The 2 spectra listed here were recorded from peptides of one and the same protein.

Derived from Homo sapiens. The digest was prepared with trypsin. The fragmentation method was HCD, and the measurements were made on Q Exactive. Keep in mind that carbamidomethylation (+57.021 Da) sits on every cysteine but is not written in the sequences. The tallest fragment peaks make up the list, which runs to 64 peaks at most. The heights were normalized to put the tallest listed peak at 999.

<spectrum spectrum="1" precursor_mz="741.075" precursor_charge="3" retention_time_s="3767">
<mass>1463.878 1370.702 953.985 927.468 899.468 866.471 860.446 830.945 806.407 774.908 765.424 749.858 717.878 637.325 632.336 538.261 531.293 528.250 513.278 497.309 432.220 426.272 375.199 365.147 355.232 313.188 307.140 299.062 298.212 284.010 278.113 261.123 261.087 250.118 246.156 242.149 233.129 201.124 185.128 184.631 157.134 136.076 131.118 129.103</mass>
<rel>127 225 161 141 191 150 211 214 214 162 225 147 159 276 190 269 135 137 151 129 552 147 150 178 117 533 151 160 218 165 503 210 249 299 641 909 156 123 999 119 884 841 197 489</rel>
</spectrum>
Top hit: ALLQAILQTEDM[Oxidation]LKVYEAR
Confidence: very strong, 99%
Matched peaks:
246.156  y2 +AR
375.199  y3 +E
538.261  y4 +Y
637.325  y5 +V
765.424  y6 +K
513.278  y8++ +M[Oxidation]L
749.858  y12++
806.407  y13++ +L
185.128  b2 +AL
298.212  b3 +L
426.272  b4 +Q
497.309  b5 +A
261.123  y4-NH3++
953.985  y16-NH3++
157.134  a2
242.149  int(LQ)
313.188  int(LQA)
355.232  int(LLQ)
136.076  immonium Y

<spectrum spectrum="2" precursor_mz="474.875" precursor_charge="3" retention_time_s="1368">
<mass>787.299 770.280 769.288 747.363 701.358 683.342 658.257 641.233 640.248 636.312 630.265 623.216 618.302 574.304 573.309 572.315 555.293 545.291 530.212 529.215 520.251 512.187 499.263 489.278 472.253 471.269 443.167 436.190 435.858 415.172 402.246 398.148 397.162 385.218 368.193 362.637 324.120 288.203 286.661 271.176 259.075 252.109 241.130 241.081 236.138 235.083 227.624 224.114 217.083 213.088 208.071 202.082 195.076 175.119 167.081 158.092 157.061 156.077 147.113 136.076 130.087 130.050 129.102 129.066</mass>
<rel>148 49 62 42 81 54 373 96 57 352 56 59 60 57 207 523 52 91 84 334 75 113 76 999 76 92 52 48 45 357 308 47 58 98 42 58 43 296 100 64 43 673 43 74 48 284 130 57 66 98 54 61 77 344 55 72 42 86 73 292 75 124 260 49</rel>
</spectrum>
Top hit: NHYNEEM[Oxidation]SNLR
Confidence: very strong, 99%
Matched peaks:
175.119  y1 +R
288.203  y2 +L
402.246  y3 +N
489.278  y4 +S
636.312  y5 +M[Oxidation]
252.109  b2 +NH
415.172  b3 +Y
529.215  b4 +N
658.257  b5 +E
787.299  b6 +E
158.092  y1-NH3
271.176  y2-NH3
385.218  y3-NH3
471.269  y4-H2O
472.253  y4-NH3
236.138  y4-H2O++
572.315  y5-CH4SO
618.302  y5-H2O
701.358  y6-CH4SO
235.083  b2-NH3
397.162  b3-H2O
398.148  b3-NH3
512.187  b4-NH3
640.248  b5-H2O
641.233  b5-NH3
769.288  b6-H2O
770.280  b6-NH3
224.114  a2
630.265  a5
202.082  int(SN)
136.076  immonium Y

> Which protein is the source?
Desmoplakin (DSP, P15924).